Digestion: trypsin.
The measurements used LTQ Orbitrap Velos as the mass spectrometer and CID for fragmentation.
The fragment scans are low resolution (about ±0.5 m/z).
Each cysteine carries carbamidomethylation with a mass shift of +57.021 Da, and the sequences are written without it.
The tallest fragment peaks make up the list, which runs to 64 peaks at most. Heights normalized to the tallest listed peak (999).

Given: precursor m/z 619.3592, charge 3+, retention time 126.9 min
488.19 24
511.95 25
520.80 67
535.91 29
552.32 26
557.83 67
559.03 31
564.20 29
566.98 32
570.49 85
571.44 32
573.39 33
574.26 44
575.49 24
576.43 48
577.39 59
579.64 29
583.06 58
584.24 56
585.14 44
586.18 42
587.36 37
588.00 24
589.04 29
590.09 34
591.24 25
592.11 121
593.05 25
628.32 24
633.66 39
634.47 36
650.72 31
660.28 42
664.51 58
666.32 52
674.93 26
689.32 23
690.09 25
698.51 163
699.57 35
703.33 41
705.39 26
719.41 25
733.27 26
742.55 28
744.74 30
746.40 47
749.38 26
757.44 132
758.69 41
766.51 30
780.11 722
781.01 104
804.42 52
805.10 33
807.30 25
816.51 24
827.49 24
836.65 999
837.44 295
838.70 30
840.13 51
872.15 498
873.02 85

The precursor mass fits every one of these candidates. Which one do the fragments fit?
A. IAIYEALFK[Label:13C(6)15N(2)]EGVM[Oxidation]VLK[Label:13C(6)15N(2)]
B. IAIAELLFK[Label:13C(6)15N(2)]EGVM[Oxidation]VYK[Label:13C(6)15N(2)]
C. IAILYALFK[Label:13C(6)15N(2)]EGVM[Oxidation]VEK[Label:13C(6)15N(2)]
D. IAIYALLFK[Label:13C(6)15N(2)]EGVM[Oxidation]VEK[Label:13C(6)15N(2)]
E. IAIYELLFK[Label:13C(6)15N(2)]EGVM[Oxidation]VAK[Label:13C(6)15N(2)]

The answer is E, IAIYELLFK[Label:13C(6)15N(2)]EGVM[Oxidation]VAK[Label:13C(6)15N(2)]. Looking at matched b and y ions, we get 6 for A, 6 for B, 6 for C, 6 for D and 14 for E.

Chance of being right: 99%
Annotation: {"y6": 628.32, "y12^2": 698.51, "b6": 703.33, "y7": 757.44, "y13^2": 780.11, "b7": 816.51, "y14^2": 836.65, "y15^2": 872.15}